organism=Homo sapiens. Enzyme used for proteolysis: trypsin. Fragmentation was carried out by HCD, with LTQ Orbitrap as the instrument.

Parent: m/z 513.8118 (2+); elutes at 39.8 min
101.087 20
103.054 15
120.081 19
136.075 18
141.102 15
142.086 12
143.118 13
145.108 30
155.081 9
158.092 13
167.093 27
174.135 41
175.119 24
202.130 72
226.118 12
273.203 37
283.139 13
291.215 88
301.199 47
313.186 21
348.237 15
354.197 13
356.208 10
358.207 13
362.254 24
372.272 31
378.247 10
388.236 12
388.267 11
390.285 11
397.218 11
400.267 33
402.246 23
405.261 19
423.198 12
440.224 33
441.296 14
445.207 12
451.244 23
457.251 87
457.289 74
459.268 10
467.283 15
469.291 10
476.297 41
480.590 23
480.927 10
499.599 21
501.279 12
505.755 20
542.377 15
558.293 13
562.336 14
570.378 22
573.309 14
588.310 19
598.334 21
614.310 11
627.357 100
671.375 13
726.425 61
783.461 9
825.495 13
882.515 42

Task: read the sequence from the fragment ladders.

With m/z 513.8118 and charge 2+, the precursor has a neutral mass of 1025.609 Da.

y ladder, starting at 19.018 for water plus a proton, read from the C-terminus:
y1 175.119: +156.101 = R
y? 457.251: +282.132 = unidentified residues
y? 627.357: +170.106 = a gap consistent with A + V, or G + L/I
y? 726.425: +99.068 = V
y? 825.495: +99.070 = V
Subtracting the last y ion from MH+: 201.12 = G with the terminal +144.10

b ladder, read from the N-terminal end, beginning with a proton (1.007):
b1 202.130: +201.123 = G with the terminal +144.10
b2 301.199: +99.069 = V
b3 400.267: +99.068 = V
b4 457.289: +57.022 = G
b5 570.378: +113.089 = L/I

Partial sequence: (itraq4)-GVVGL(282.132 Da)R. I and L are not distinguished.

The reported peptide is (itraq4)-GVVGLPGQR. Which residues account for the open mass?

PGQ accounts for the 282.132 gap (calc. 282.133).
The whole peptide comes to 1025.610 Da, against 1025.609 measured.

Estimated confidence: 99%
Fragment ions:
175.119: y1
457.251: y4
627.357: y6
726.425: y7
825.495: y8
202.130: b1
301.199: b2
400.267: b3
457.289: b4
570.378: b5
158.092: y1-NH3
440.224: y4-NH3
174.135: a1
273.203: a2
372.272: a3
542.377: a5
155.081: PG internal
283.139: PGQ internal
145.108: whole tag